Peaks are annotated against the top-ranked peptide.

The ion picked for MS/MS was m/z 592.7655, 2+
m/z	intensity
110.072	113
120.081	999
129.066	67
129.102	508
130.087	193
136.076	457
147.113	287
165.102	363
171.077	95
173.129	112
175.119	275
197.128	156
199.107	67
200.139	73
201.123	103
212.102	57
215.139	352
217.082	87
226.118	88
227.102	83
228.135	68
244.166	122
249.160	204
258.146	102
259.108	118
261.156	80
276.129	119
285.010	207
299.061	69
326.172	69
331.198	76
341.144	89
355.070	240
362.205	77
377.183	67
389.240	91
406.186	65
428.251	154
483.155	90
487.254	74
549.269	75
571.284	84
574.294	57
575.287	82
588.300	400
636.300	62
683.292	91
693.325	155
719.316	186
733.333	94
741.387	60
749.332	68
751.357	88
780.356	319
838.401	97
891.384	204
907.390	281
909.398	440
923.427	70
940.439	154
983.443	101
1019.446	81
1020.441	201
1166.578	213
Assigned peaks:
147.113  y1 +K
389.240  y3 +LE
549.269  y4 +C[Carbamidomethyl]
636.300  y5 +S
693.325  y6 +G
780.356  y7 +S
909.398  y8 +E
129.102  y1-H2O
130.087  y1-NH3
258.146  y2-H2O
1019.446  y9-H2O
1020.441  y9-NH3
259.108  b2-NH3
377.183  a3
120.081  imm F
What it could be:
  FQESGSC[Carbamidomethyl]LEK: 99%
Modified residues: carbamidomethylation on C7 | Molecular formula: C49H77N13O19S | Calculated monoisotopic mass: 1183.5179 Da | Backbone bonds with an ion: 7 of 9 | Protein match: Prefoldin subunit 5 (411936, A0A7M7R7G8) | Location: 53-62

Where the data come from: The sample derives from Apis mellifera. Nurse bee antennae homogenized in liquid nitrogen, urea/thiourea/CHAPS lysis, trypsin digestion, high pH reversed-phase fractionation into 7 fractions; nano-LC-MS/MS on Q Exactive HF with EASY-nLC 1200; label-free quantification in PEAKS. The peptides come from proteins digested with trypsin.